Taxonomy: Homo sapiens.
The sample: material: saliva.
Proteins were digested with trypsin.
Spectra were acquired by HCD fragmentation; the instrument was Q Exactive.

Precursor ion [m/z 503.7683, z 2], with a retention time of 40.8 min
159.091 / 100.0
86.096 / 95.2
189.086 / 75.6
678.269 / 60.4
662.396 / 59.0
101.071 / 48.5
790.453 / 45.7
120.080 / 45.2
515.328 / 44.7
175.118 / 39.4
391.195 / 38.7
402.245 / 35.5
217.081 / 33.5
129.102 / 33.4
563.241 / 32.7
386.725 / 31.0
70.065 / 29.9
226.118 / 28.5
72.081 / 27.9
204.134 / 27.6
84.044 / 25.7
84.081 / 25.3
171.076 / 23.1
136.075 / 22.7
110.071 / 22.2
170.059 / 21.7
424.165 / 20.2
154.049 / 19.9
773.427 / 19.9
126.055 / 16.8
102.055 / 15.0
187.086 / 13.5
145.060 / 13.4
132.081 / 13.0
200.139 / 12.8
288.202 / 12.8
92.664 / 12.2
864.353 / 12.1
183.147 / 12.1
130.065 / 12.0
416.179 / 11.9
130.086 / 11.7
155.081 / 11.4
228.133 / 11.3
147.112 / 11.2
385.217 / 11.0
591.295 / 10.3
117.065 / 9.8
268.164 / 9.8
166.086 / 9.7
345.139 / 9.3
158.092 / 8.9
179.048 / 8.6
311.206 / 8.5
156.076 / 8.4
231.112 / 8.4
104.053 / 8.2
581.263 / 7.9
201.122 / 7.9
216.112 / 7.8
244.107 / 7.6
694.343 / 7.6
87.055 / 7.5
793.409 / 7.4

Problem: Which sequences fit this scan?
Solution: SEQFINLR
Est. probability: 99%

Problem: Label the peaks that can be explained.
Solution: y1 (175.118) | y2 (288.202) | y3 (402.245) | y4 (515.328) | y5 (662.396) | y6 (790.453) | b2 (217.081) | b3 (345.139) | y1-NH3 (158.092) | y3-NH3 (385.217) | y6-NH3 (773.427) | a2 (189.086) | immonium E-H2O (84.044) | immonium L/I (86.096) | immonium N (87.055) | immonium Q (101.071) | immonium E (102.055) | immonium F (120.080)

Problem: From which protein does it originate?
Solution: Calpain-1 catalytic subunit (CAPN1, P07384), residues 474 to 481.

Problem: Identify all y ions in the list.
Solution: y1, y2, y3, y4, y5 and y6.

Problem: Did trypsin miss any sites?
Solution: None present.

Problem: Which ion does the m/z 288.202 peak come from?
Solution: The peak at m/z 288.202 comes from y2, that is, the last 2 residues (LR), charge 1+.